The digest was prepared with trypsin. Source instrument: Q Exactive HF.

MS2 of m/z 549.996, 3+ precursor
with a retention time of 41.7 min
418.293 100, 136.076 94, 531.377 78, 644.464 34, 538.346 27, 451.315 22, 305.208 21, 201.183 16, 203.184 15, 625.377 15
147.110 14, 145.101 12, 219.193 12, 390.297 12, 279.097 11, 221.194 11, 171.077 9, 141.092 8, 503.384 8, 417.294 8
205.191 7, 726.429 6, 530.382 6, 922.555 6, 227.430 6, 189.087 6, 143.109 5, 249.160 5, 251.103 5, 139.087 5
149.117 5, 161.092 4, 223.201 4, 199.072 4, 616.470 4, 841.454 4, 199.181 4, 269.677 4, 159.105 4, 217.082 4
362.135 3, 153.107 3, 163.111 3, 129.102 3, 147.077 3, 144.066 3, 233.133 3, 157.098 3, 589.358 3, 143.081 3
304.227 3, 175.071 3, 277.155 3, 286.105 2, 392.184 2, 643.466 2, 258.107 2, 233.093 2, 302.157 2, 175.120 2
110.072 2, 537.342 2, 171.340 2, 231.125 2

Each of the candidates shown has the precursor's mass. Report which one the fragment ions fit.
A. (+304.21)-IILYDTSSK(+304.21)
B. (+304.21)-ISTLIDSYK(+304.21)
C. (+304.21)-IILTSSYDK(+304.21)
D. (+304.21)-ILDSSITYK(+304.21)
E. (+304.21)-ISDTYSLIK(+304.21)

A: (+304.21)-IILYDTSSK(+304.21).

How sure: almost certain, 99%
Labelled peaks: [(136.076, "immonium Y"), (147.077, "int(SS-CO)"), (161.092, "int(TS-CO)"), (171.077, "int(TS-H2O)"), (175.071, "int(SS)"), (189.087, "int(TS)"), (199.072, "int(DT-H2O)"), (217.082, "int(DT)"), (249.160, "int(LY-CO)"), (251.103, "int(YD-CO)"), (269.677, "y2++"), (277.155, "int(LY)"), (279.097, "int(YD)"), (390.297, "a1+"), (418.293, "b1+"), (451.315, "y1+"), (503.384, "a2+"), (531.377, "b2+"), (538.346, "y2+"), (616.470, "a3+"), (625.377, "y3+"), (644.464, "b3+"), (726.429, "y4+"), (841.454, "y5+"), (922.555, "b5+")]